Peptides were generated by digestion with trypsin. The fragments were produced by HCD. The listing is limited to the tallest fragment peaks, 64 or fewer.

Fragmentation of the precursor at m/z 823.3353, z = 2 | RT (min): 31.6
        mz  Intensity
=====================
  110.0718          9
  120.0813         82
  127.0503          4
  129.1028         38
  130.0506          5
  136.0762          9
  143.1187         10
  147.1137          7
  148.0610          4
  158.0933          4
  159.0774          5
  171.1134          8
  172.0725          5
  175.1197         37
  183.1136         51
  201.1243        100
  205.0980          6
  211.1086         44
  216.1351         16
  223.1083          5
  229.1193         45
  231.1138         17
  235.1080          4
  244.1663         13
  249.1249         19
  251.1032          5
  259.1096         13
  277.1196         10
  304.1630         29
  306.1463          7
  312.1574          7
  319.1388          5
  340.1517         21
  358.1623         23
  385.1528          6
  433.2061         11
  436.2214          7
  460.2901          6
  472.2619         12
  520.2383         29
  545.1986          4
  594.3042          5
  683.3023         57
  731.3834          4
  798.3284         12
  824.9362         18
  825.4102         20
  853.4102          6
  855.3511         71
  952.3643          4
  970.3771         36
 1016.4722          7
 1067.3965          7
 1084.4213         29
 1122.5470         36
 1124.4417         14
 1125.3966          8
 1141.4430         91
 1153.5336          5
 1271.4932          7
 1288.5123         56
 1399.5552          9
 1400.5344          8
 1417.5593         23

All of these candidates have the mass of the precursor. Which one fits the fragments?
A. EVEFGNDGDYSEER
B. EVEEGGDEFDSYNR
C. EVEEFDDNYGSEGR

EVEFGNDGDYSEER, option A. Matching b and y ions: 14 for A, 5 for B and 6 for C.

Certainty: 99%
What each peak is:
175.1197 → y1
304.1630 → y2
433.2061 → y3
520.2383 → y4
683.3023 → y5
798.3284 → y6
855.3511 → y7
970.3771 → y8
1084.4213 → y9
1141.4430 → y10
1288.5123 → y11
1417.5593 → y12
229.1193 → b2
358.1623 → b3
158.0933 → y1-NH3
952.3643 → y8-H2O
1067.3965 → y9-NH3
1271.4932 → y11-NH3
1399.5552 → y12-H2O
1400.5344 → y12-NH3
211.1086 → b2-H2O
340.1517 → b3-H2O
201.1243 → a2
172.0725 → int(GN)
205.0980 → int(FG)
223.1083 → int(YS-CO)
249.1249 → int(EF-CO)
251.1032 → int(YS)
259.1096 → int(EF-H2O)
277.1196 → int(EF)
319.1388 → int(FGN)
120.0813 → Imm-F
136.0762 → Imm-Y